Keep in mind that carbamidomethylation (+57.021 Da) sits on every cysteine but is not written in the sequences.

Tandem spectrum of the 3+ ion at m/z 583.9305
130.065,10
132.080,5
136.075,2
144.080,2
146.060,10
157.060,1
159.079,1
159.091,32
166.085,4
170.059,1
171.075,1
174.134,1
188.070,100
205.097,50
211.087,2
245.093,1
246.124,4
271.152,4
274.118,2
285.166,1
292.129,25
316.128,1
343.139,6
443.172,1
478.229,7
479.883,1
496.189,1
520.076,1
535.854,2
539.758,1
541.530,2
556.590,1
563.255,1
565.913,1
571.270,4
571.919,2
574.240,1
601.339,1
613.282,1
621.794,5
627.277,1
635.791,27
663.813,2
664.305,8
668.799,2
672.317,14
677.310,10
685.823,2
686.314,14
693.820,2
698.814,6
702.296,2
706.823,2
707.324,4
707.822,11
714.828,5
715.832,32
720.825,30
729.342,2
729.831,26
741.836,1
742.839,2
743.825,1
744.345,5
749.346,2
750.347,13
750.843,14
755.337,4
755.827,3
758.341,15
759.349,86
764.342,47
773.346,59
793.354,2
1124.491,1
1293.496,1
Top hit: AGRECQPRWETSSW
ID confidence: confident
Could also be: none in contention
Intensity explained: 45%; Bond coverage: 9 of 13; Protein match: ADAMTS-like protein 2 (Adamtsl2, Q7TSK7); Position in protein: 624-637; Protein's organism: Mus musculus; Measured neutral mass: 1748.770 Da; Order not fixed by the main ion series: A1-R3, E4-C5, P7-R8
Fragment ions:
Imm-W: 159.091
y1: 205.097
y2-H2O: 274.118
b3: 285.166
y2: 292.129
int(WE): 316.128
b6-NH3++: 343.139
b8++: 478.229
b9++: 571.270
b5: 574.240
b10-NH3++: 627.277
b10++: 635.791
b11-H2O++: 677.310
b11++: 686.314
b6: 702.296
b12-H2O++: 720.825
b12++: 729.831
b13-H2O++: 764.342
b13++: 773.346

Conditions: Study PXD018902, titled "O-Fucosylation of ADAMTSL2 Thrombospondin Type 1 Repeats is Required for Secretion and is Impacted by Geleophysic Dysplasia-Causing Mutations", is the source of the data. The sample was prepared from Mus musculus. Recorded for this sample: strain: HEK293T (expression host); material: purified recombinant ADAMTSL2-Myc-6xHis protein. Digestion protease: chymotrypsin. Note that the data were acquired on Q Exactive with HCD fragmentation.